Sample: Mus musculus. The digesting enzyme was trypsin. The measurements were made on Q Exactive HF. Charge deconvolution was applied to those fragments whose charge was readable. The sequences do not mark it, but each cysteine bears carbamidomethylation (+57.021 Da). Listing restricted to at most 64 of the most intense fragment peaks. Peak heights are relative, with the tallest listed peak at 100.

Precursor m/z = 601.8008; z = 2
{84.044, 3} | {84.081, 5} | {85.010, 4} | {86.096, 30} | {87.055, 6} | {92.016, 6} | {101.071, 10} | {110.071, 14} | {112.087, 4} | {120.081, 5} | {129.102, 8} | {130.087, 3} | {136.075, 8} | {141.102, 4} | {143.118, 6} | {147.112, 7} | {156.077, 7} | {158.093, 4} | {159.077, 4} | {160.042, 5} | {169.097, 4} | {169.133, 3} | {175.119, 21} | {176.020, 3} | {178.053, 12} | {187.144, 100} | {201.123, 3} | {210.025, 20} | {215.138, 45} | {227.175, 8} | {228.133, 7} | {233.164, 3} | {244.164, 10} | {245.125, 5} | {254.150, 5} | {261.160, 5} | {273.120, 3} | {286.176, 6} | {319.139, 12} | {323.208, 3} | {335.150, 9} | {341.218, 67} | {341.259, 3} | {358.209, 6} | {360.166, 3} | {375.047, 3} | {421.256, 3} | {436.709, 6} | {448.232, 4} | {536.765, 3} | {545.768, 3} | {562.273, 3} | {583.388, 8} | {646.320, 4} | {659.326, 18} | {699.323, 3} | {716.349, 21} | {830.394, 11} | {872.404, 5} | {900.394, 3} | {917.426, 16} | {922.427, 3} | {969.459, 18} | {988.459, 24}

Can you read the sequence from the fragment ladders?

Precursor neutral mass is 1201.587 Da (m/z 601.8008, charge state 2+).

Take water plus a proton (19.018) as the start and read the y series from the C-terminus:
y1 175.119: +156.101 = R
y2 335.150: +160.031 = C(+57.02)
y3 448.232: +113.082 = L/I
y4 562.273: +114.041 = N
y5 659.326: +97.053 = P
y6 716.349: +57.023 = G
y7 830.394: +114.045 = N
y8 917.426: +87.032 = S
y9 988.459: +71.033 = A
Subtract the last y ion from the whole peptide (MH+): 214.14 = possibly L/I + T

Reading the b ions from the N-terminus, with a proton (1.007) as the start:
b2 215.138: +214.131 = possibly L/I + T
b3 286.176: +71.038 = A

The steps fix {214.131}ASNGPNLCR, where a mass stands for residues that they leave open. Each L may be isoleucine.

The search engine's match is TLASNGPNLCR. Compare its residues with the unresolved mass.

214.131: TL, 214.132 by calculation
Its calculated mass is 1201.587 Da, and the precursor gives 1201.587.

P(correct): 99%
Assignments:
187.144: a(2)
215.138: b(2)
86.096: immonium L/I
988.459: y(9)
716.349: y(6)
175.119: y(1)
659.326: y(5)
917.426: y(8)
830.394: y(7)
335.150: y(2)
228.133: int NL
286.176: b(3)
87.055: immonium N
448.232: y(3)
159.077: int AS
158.093: y(1)-17
112.087: immonium R-17
273.120: int ASN
900.394: y(8)-17
562.273: y(4)
699.323: y(6)-17